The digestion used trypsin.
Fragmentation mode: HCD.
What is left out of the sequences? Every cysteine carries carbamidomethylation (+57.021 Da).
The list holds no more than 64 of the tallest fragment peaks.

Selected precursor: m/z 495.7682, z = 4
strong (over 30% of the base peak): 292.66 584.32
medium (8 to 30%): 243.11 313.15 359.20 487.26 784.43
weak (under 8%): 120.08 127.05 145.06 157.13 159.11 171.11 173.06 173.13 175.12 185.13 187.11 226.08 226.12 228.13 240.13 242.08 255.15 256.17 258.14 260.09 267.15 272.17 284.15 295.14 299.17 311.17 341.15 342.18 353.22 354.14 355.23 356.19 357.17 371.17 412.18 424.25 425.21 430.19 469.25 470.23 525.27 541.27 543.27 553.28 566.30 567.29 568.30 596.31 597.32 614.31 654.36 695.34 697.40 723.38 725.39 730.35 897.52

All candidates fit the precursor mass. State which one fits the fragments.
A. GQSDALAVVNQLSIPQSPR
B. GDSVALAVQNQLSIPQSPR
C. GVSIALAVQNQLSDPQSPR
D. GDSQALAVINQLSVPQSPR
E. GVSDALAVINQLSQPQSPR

Choice B (GDSVALAVQNQLSIPQSPR). A count of matched b and y ions gives 9 for A, 14 for B, 6 for C, 8 for D and 9 for E.

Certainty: almost certain
Peak assignments: {"a2": 145.06, "internal AL-CO": 157.13, "internal SV-CO": 159.11, "internal VA": 171.11, "b2": 173.06, "y1": 175.12, "internal AL": 185.13, "internal SV": 187.11, "internal PQ": 226.12, "internal VQ": 228.13, "internal SVA-H2O": 240.13, "b3-H2O": 242.08, "internal QN": 243.11, "y2-NH3": 255.15, "internal ALA": 256.17, "internal SVA": 258.14, "b3": 260.09, "y2": 272.17, "y5-NH3^2+": 284.15, "y5^2+": 292.66, "internal PQS-H2O": 295.14, "internal AVQ": 299.17, "internal PQS": 313.15, "b4-H2O": 341.15, "y3-NH3": 342.18, "internal VALA": 355.23, "internal NQL": 356.19, "y3": 359.20, "internal QNQ": 371.17, "b5-H2O": 412.18, "b5": 430.19, "y4-H2O": 469.25, "y4-NH3": 470.23, "y4": 487.26, "b6-H2O": 525.27, "b6": 543.27, "y5-H2O": 566.30, "y5-NH3": 567.29, "y5": 584.32, "b7-H2O": 596.31, "b7": 614.31, "y6": 697.40, "y7": 784.43, "y8": 897.52}